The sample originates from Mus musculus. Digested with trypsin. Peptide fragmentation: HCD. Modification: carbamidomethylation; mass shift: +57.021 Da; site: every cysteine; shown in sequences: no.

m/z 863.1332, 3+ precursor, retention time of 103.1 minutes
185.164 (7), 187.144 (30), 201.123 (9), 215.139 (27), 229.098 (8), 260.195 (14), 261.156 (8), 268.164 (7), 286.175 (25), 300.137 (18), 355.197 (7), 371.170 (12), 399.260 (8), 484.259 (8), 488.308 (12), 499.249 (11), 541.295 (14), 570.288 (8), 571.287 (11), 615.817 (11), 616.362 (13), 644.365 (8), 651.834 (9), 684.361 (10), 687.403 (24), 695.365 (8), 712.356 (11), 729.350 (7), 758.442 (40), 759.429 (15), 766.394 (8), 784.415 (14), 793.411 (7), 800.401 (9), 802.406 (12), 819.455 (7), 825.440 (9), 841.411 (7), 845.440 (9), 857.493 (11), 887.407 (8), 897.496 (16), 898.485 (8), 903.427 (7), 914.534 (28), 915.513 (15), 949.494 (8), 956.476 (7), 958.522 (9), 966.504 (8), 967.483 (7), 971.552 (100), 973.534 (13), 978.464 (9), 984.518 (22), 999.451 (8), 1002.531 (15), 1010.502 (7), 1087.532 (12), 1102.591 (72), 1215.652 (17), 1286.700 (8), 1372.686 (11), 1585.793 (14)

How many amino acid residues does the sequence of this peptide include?
Residues: 27.

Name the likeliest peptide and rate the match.
#1 TIALSSAGTLSPMAAIMGGVAAQEVLK [99%]

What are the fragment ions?
260.195 is y2, 488.308 is y4, 616.362 is y5, 687.403 is y6, 758.442 is y7, 857.493 is y8, 914.534 is y9, 971.552 is y10, 1102.591 is y11, 1286.700 is y13, 793.411 is y16++, 215.139 is b2, 286.175 is b3, 399.260 is b4, 644.365 is b7, 915.513 is b10, 1002.531 is b11, 268.164 is b3-H2O, 784.415 is b9-H2O, 897.496 is b10-H2O, 984.518 is b11-H2O, 187.144 is a2, 201.123 is int LS, 229.098 is int PM, 300.137 is int PMA, 484.259 is int PMAAI

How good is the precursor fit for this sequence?
The theoretical m/z is 863.1326, which gives an error of +0.6 ppm.

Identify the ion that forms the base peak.
m/z 971.552, ion y10, the last 10 residues (GGVAAQEVLK), charge 1+.

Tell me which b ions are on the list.
b2, b3, b4, b7, b10 and b11.